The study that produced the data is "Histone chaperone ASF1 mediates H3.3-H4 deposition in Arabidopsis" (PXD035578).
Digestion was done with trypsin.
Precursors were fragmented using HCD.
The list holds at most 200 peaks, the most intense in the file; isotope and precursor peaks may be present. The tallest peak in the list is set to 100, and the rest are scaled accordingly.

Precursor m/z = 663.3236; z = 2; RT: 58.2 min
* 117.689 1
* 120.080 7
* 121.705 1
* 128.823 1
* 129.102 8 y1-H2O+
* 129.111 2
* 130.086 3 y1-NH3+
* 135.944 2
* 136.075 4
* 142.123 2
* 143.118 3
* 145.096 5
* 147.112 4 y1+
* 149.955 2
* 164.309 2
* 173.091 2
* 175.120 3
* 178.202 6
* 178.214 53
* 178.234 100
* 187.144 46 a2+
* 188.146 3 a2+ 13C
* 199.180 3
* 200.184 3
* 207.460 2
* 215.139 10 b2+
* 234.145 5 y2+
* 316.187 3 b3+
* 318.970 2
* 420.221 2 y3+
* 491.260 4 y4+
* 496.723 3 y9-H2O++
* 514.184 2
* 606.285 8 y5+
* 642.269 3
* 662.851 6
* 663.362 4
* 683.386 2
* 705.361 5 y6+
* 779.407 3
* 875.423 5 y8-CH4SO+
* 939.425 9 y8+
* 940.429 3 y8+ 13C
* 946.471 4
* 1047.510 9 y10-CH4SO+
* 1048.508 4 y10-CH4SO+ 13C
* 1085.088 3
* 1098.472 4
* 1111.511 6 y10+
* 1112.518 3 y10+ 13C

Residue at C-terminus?
K, that is, lysine.

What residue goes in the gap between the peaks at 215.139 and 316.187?
The peaks are 101.048 apart, matching threonine (T) with residue mass 101.048.

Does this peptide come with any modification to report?
Yes. On the peptide: oxidation on M6.

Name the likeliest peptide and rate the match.
TITASM(ox)VDAWSK - 0.99

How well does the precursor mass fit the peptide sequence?
The calculated value is m/z 663.3239, and the resulting error is -0.5 ppm.

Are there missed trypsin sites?
No site was missed.

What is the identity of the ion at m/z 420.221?
m/z 420.221 = y3+; the last 3 residues (WSK), charge 1+.